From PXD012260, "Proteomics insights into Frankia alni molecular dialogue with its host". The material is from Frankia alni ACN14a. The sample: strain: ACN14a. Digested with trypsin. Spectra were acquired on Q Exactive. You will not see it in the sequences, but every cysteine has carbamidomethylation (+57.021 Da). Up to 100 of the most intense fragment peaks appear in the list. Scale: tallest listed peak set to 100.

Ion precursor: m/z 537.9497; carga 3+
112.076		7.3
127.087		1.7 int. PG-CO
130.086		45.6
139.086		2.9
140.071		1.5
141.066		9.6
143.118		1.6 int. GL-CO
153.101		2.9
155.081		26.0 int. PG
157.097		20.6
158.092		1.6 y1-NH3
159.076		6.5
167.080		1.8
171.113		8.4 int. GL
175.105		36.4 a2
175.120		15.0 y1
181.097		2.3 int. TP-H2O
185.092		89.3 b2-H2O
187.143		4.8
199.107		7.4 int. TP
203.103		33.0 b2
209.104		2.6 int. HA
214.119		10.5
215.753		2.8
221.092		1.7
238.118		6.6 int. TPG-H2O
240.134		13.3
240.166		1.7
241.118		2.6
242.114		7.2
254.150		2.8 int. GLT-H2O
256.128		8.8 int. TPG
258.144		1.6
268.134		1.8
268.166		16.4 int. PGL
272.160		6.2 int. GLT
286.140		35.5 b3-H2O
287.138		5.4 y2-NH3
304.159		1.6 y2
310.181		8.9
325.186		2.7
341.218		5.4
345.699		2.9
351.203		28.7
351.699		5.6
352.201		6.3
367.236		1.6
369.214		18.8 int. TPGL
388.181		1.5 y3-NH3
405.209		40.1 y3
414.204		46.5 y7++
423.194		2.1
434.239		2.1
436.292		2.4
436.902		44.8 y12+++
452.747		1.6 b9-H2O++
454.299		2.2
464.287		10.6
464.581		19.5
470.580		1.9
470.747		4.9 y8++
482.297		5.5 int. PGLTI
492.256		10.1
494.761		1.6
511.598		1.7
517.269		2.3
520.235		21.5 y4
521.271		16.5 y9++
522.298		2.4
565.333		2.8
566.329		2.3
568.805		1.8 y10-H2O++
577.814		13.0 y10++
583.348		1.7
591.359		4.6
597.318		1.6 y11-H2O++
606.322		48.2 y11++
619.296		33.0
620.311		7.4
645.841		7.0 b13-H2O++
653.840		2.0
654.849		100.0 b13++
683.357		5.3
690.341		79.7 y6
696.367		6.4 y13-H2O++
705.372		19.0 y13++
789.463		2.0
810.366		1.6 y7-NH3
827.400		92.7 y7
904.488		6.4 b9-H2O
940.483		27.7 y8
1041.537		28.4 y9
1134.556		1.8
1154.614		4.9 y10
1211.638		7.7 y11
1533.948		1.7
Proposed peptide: TTTPGLTIHAVDTER
Confidence in the match: 99%
Other possibilities: -
Modified residues: none
Monoisotopic mass: 1610.8264 Da
Intensity explained: 74%
Backbone bonds with an ion: 12 of 14
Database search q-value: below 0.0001
Order taken from the database: A10-V11